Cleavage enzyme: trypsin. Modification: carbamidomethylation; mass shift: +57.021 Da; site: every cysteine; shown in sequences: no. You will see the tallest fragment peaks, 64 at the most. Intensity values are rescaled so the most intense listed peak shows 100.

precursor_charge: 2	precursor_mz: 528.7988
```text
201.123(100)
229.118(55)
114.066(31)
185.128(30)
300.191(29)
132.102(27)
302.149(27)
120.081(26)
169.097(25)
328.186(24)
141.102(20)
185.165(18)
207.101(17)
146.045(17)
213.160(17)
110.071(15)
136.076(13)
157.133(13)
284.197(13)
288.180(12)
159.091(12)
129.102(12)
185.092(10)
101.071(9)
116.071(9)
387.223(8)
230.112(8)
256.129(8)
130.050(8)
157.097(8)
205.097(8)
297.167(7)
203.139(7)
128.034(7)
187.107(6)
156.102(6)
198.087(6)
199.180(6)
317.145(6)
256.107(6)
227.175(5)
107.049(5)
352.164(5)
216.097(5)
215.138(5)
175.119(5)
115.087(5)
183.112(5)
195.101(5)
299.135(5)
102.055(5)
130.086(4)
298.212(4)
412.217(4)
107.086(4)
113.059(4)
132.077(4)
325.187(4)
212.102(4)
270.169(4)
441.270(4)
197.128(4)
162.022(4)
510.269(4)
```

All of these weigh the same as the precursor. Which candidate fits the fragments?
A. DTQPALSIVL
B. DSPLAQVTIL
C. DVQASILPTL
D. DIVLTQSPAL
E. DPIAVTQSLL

Final answer: D, DIVLTQSPAL. b and y ions matched: 1 for A, 1 for B, 1 for C, 7 for D and 1 for E.

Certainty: confident
Labelled peaks:
a2: 201.123
b2: 229.118
y2-H2O: 185.128
y3: 300.191
y1: 132.102
b3: 328.186
imm(Q): 101.071
y4: 387.223
internal-SPA: 256.129
y2: 203.139
internal-TQS: 317.145
internal-TQS-H2O: 299.135
b4: 441.270